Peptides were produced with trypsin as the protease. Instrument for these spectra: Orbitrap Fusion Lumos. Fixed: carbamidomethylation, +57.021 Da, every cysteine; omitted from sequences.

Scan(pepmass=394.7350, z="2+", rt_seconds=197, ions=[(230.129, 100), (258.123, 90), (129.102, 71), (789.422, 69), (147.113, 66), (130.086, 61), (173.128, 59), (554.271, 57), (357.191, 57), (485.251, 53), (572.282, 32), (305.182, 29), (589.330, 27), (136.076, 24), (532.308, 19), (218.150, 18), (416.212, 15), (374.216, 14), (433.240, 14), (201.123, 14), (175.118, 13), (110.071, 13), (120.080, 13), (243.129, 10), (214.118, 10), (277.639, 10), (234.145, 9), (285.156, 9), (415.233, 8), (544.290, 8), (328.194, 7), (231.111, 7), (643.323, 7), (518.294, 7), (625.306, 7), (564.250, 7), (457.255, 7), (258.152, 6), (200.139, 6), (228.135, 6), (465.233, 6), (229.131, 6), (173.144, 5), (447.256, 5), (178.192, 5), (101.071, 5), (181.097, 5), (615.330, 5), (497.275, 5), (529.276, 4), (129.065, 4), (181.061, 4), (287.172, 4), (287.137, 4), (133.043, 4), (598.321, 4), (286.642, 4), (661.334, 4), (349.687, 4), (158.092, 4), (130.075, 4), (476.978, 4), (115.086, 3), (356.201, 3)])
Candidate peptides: {"KAAAAASAK": "99%"}
PTMs: none; Theoretical neutral mass: 787.4552 Da; Backbone bonds with an ion: 6 of 8; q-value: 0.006
Peak identities: y1 (147.113), y2 (218.150), y3 (305.182), y5 (447.256), y6 (518.294), y7 (589.330), b2 (200.139), y1-H2O (129.102), y1-NH3 (130.086), y2-NH3 (201.123), y3-H2O (287.172), internal AAA (214.118), internal AAAA (285.156)